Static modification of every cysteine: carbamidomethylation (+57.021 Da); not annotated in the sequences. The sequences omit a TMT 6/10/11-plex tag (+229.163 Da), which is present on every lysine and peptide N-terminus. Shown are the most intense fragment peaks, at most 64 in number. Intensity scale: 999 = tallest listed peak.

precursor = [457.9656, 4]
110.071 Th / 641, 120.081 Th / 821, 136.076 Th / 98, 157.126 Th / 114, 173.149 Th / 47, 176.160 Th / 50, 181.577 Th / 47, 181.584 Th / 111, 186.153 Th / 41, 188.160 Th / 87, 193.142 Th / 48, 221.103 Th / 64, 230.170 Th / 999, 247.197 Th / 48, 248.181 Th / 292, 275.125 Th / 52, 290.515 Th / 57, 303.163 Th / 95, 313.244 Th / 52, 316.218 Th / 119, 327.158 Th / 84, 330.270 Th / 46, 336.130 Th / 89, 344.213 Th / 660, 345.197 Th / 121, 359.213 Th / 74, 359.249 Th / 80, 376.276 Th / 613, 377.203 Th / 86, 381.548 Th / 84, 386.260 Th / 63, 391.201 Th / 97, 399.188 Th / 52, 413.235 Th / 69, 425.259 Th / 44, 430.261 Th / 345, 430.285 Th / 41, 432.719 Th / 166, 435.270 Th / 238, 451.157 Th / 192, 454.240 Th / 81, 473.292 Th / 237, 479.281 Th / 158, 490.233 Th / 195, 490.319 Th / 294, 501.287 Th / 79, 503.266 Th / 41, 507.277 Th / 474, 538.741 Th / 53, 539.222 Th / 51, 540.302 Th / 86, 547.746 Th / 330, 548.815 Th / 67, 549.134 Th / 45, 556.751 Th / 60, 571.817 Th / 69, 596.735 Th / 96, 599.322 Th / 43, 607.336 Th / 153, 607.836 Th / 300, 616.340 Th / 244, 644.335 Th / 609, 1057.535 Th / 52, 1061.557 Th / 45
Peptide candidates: {"NYHHT[Phospho]DDFNK": "99%"}
Modified residues: phosphorylation on T5
Formula: C72[13C]8H116N19[15N]2O26P
Precursor mass error: -0.8 ppm
Backbone bonds with an ion: 8 of 9
Source protein: peptidylprolyl isomerase (PF3D7_0812500, Q8IAW1)
Residues: 762-771
Organism: Plasmodium falciparum
Observed mass: 1827.833 Da
Residues the ladder does not order: T5-D6
Peak annotations:
y1 376.276
y2 490.319
b1 344.213
b2 507.277
b3 644.335
b4 2+ 391.201
b6 2+ 539.222
b7 2+ 596.735
y1-NH3 359.249
y2-NH3 473.292
b5-H3PO4 2+ 432.719
b6-H3PO4 2+ 490.233
b7-H3PO4 2+ 547.746
a1 316.218
a2 479.281
a3 616.340
int(HH) 275.125
int(HT[Phospho]DD) 549.134
imm H 110.071
imm F 120.081
imm Y 136.076
tag ion 230.170

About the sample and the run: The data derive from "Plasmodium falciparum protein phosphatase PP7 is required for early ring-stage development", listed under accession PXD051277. Material from Plasmodium falciparum 3D7 was analysed. Sample conditions: strain: 3D7 DiCre PP7-HA:loxP; material: schizonts (saponin-lysed parasite pellet); medium: RPMI 1640 with Albumax II in human erythrocytes; extract: SMOAC phosphopeptide enrichment, basic reversed-phase fractionation; tmt channels: vehicle (DMSO) vs rapamycin-induced PP7 disruption, 5 each; fraction: fraction 4. The proteins underwent trypsin digestion. Peptides were fragmented with HCD and the spectra were recorded on Orbitrap Eclipse.